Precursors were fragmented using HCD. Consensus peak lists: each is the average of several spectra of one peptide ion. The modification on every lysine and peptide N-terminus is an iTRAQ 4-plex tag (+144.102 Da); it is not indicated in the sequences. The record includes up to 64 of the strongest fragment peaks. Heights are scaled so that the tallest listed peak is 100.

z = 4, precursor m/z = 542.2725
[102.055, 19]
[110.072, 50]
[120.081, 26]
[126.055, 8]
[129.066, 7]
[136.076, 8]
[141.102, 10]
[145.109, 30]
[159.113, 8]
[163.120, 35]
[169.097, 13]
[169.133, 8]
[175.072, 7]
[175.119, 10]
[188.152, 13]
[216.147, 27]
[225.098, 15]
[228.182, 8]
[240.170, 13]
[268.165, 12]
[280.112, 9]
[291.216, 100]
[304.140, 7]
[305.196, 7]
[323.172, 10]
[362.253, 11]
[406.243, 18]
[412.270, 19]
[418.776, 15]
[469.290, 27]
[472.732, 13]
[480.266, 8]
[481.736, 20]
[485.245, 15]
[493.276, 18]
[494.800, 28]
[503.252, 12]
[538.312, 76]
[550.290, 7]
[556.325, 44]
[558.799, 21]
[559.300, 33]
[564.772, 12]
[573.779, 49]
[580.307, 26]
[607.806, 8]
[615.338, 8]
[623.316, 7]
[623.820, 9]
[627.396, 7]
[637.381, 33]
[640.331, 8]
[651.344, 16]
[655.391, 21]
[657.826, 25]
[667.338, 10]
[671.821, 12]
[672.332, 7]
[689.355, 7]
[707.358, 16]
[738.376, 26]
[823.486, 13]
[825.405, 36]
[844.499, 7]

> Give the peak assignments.
y1 = 291.216, y2 = 406.243, y3 = 493.276, y4 = 580.307, y5 = 651.344, y6 = 738.376, y7 = 825.405, y8++ = 481.736, y10++ = 573.779, y11++ = 623.316, b1 = 216.147, b3 = 412.270, b4 = 469.290, b5 = 556.325, b6 = 655.391, y8-H2O++ = 472.732, y10-H2O++ = 564.772, y12-H3PO4++ = 657.826, y13-H3PO4++ = 707.358, b5-H2O = 538.312, b6-H2O = 637.381, b8-H3PO4 = 823.486, a1 = 188.152, a6 = 627.396, SS internal = 175.072, SH internal = 225.098, imm. H = 110.072, cleaved tag = 145.109, y11++ 13C = 623.820

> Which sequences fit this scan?
APVGSVVS(+79.97)VPSHSSASSDK (good, 95%)